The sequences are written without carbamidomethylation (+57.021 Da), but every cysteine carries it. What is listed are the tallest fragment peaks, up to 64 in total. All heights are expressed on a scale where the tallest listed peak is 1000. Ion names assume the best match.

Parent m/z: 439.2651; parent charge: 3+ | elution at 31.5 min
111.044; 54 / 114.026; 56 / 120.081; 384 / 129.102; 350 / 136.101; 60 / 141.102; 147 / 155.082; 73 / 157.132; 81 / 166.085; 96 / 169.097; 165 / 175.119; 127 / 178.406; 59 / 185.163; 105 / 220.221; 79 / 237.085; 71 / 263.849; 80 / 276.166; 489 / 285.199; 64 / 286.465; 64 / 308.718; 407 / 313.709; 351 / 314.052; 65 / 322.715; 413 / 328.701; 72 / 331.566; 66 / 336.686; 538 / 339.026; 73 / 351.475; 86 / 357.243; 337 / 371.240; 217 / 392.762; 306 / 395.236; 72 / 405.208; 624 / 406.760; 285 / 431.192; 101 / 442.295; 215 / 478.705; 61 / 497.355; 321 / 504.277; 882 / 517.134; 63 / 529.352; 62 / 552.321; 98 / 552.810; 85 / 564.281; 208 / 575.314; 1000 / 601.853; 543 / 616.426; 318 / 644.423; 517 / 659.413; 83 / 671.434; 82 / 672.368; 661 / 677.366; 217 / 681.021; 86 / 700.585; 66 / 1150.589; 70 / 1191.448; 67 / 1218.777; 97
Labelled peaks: 120.081 (imm(F)), 141.102 (internal-PA-CO), 169.097 (internal-PA), 175.119 (y1), 185.163 (a2), 276.166 (y2), 313.709 (b5-H2O 2+), 322.715 (b5 2+), 336.686 (y6 2+), 371.240 (b6 2+), 405.208 (y3), 406.760 (b7 2+), 497.355 (b4), 504.277 (y4), 552.321 (y9 2+), 575.314 (y5), 601.853 (y10 2+), 616.426 (a5), 644.423 (b5), 672.368 (y6)
Rank 1: IVRKFPAVETR (secure)
Formula: C60H102N18O15 | Precursor mass error: -2.8 ppm | Bond coverage: 9 of 10 | Order not shown by the fragments: R3-K4

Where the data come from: The biological material was derived from Homo sapiens. Precursors were fragmented using HCD.